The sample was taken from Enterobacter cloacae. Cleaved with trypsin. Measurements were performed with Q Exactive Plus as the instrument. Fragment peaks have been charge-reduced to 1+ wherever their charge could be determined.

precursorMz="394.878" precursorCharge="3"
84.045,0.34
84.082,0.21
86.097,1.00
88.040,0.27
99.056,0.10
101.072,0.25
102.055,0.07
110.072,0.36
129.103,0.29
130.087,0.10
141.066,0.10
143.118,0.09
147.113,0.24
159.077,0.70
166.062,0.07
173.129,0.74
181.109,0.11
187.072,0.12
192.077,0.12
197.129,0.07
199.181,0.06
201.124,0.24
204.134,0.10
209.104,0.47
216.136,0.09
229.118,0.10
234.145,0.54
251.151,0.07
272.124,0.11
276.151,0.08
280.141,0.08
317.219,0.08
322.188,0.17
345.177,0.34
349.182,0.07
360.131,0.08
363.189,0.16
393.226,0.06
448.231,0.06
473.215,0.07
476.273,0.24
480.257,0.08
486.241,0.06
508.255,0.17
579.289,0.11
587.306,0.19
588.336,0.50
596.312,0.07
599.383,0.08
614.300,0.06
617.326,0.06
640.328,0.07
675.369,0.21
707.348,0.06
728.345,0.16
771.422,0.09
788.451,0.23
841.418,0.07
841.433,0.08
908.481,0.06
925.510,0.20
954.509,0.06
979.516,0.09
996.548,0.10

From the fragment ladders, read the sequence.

Precursor record: m/z 394.878 | charge 3+ | neutral mass 1181.612 Da.

y ladder from the C-terminus, baseline water + proton = 19.018:
y1 147.113: +128.095 = K
y2 234.145: +87.032 = S
y3 363.189: +129.044 = E
y4 476.273: +113.084 = L/I
y6 675.369: +199.096 = maybe A + Q; order not shown
y7 788.451: +113.082 = L/I
y8 925.510: +137.059 = H
y9 996.548: +71.038 = A
The last y ion falls 186.07 short of MH+, which corresponds to maybe W, or A + D, or E + G; order not shown

b ions read from the N-terminal end; the starting point is a proton (1.007):
b? 187.072: +186.065 = maybe W, or A + D, or E + G; order not shown
b? 508.255: +321.183 = residues left unassigned
b? 579.289: +71.034 = A
b? 707.348: +128.059 = Q

Partial sequence: <186.065>AHLAQLESK. L stands for leucine or isoleucine, which have the same mass.

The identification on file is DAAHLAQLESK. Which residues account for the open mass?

Gap 186.065 -> DA (186.064)
Calculated mass 1181.604 Da; observed 1181.612 Da.

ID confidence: fairly confident
Marked peaks: 84.045 [imm(E-H2O)] | 84.082 [imm(K-NH3)] | 86.097 [imm(L/I)] | 88.040 [a_1] | 101.072 [imm(Q)] | 102.055 [imm(E)] | 110.072 [imm(H)] | 129.103 [y_1-H2O] | 130.087 [y_1-NH3] | 147.113 [y_1] | 159.077 [a_2] | 181.109 [internal-AH-CO] | 187.072 [b_2] | 209.104 [internal-AH] | 216.136 [y_2-H2O] | 234.145 [y_2] | 251.151 [internal-HL] | 280.141 [internal-AAH] | 322.188 [internal-AHL] | 345.177 [y_3-H2O] | 363.189 [y_3] | 393.226 [internal-AAHL] | 476.273 [y_4] | 480.257 [a_5] | 508.255 [b_5] | 579.289 [b_6] | 587.306 [y_5-NH3] | 675.369 [y_6] | 707.348 [b_7] | 771.422 [y_7-NH3] | 788.451 [y_7] | 908.481 [y_8-NH3] | 925.510 [y_8] | 979.516 [y_9-NH3] | 996.548 [y_9]